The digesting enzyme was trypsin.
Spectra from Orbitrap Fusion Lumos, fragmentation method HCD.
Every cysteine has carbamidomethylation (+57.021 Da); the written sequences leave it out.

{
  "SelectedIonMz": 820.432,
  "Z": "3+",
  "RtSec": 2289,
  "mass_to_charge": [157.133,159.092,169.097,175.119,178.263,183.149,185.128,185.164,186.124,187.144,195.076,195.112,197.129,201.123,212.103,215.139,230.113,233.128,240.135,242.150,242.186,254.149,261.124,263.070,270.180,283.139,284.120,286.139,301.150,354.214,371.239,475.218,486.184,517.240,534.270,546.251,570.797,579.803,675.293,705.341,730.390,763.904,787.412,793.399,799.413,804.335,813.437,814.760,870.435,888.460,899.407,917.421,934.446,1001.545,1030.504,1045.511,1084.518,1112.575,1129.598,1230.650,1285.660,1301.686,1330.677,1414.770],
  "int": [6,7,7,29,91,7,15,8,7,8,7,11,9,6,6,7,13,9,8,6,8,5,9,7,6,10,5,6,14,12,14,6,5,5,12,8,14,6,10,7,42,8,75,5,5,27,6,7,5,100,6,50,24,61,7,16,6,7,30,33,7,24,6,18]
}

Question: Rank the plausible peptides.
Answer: KGDSSAEELKLATQLTGPVM(diox)PVR [very likely]

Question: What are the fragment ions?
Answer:
| m/z | ion |
|---|---|
| 157.133 | int LA-CO |
| 169.097 | b2-NH3 |
| 175.119 | y1 |
| 185.128 | int LA |
| 186.124 | b2 |
| 187.144 | int LT-CO |
| 197.129 | int PV |
| 212.103 | int TQ-H2O |
| 215.139 | int LT |
| 230.113 | int TQ |
| 242.150 | int QL |
| 242.186 | int LK |
| 254.149 | int GPV |
| 283.139 | b3-H2O |
| 284.120 | b3-NH3 |
| 301.150 | b3 |
| 354.214 | y3-NH3 |
| 371.239 | y3 |
| 475.218 | b5 |
| 517.240 | y4-NH3 |
| 534.270 | y4 |
| 546.251 | b6 |
| 570.797 | b11-H2O^2 |
| 579.803 | b11^2 |
| 675.293 | b7 |
| 730.390 | y6 |
| 787.412 | y7 |
| 804.335 | b8 |
| 814.760 | precursor-NH3^3 |
| 888.460 | y8 |
| 899.407 | b9-H2O |
| 917.421 | b9 |
| 1001.545 | y9 |
| 1045.511 | b10 |
| 1112.575 | y10-NH3 |
| 1129.598 | y10 |
| 1230.650 | y11 |
| 1301.686 | y12 |
| 1330.677 | b13 |
| 1414.770 | y13 |